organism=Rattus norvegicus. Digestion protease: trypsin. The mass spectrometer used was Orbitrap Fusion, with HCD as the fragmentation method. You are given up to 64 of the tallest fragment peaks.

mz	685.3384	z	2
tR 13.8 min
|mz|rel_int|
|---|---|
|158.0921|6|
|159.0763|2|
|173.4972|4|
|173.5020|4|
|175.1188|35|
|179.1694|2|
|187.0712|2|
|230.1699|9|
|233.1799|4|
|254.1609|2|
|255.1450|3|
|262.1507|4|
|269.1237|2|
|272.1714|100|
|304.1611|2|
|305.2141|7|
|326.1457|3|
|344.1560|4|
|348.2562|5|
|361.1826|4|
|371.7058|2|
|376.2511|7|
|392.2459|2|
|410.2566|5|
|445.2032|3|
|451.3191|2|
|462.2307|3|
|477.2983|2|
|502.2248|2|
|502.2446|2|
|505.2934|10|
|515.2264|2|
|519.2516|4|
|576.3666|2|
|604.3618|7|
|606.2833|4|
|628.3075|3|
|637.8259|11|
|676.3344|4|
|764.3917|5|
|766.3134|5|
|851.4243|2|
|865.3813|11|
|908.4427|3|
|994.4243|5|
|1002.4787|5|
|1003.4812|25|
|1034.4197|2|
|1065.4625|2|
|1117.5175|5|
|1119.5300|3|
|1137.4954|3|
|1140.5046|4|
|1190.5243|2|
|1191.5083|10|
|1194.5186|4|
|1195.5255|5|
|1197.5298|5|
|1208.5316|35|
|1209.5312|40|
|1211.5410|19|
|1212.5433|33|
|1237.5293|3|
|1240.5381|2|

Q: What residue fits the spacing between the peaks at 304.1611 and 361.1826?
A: They sit 57.0215 apart, and that matches glycine (G) (residue mass 57.0215).

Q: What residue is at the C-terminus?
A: Arginine, i.e. R.

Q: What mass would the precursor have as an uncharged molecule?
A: Taking the proton mass 1.00728 off the m/z and then multiplying by 2 gives 1368.662 Da.

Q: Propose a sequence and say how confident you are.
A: (+304.21)-AEVC(+57.02)SGTGER - 0.99

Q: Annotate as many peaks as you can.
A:
175.12  y1
865.38  y8
505.29  b2
376.25  b1
604.36  b3
305.21  whole tag
158.09  y1-NH3
764.39  b4
994.42  y9
348.26  a1
766.31  y7
676.33  precursor-H2O++
606.28  y6
519.25  y5
361.18  y3
344.16  y3-NH3
445.20  y4-NH3
908.44  b6
462.23  y4
851.42  b5
502.22  y5-NH3
477.30  a2
576.37  a3
304.16  y2

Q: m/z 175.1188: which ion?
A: The ion y1 gives the peak at m/z 175.1188; it corresponds to the last residue (R), charge 1+.

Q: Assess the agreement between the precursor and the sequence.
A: Taking 685.3387 as the calculated m/z, the error equals -0.4 ppm.